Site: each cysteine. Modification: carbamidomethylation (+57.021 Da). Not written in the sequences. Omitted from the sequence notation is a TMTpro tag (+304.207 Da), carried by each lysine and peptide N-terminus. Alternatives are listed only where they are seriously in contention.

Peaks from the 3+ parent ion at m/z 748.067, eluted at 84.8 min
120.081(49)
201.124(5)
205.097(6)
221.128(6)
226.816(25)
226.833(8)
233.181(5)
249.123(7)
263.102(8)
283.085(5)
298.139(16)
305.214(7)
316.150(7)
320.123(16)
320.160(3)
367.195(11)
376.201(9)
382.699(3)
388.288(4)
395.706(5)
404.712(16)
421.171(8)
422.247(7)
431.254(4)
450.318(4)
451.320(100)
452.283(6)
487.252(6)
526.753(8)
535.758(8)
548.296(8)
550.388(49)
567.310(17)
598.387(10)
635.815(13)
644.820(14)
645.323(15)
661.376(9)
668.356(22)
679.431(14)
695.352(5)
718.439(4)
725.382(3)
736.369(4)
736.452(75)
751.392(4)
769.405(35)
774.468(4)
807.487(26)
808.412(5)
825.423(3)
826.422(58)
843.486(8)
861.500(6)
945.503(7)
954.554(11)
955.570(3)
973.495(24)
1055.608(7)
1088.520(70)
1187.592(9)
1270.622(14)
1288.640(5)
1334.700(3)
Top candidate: FDTTGFDVTFAGEVK
ID confidence: high
Modified residues: only the fixed ones
Formula: C91[13C]14H158N18[15N]4O31
Monoisotopic mass: 2241.1814 Da
Source protein: 3-oxoacyl-[acyl-carrier-protein] synthase 2 (fabF, Q6MLJ9)
Residues: 50-64
Observed mass: 2241.179 Da
Stretches of unproven order: none
Annotated peaks: 451.320: y1; 736.452: y4; 1088.520: b7; 826.422: b5; 120.081: immonium F; 550.388: y2; 769.405: b4; 807.487: y5; 973.495: b6; 668.356: b3; 567.310: b2; 298.139: int DVT-H2O; 320.123: int GFD; 1270.622: b9-H2O; 679.431: y3; 954.554: y6; 1187.592: b8; 263.102: int FD; 421.171: int TGFD; 305.214: intact tag; 945.503: a6; 316.150: int DVT; 1055.608: y7; 249.123: int TF; 221.128: int TF-CO; 205.097: int GF; 452.283: b1; 808.412: b5-H2O; 201.124: int VT; 1288.640: b9; 751.392: b4-H2O; 718.439: y4-H2O; 320.160: int TFA

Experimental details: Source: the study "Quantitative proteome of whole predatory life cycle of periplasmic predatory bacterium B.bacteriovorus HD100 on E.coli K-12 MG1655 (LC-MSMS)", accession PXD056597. Derived from Bdellovibrio bacteriovorus HD100. Protein digestion was performed with trypsin. The experiment used Orbitrap Fusion Lumos as its mass spectrometer.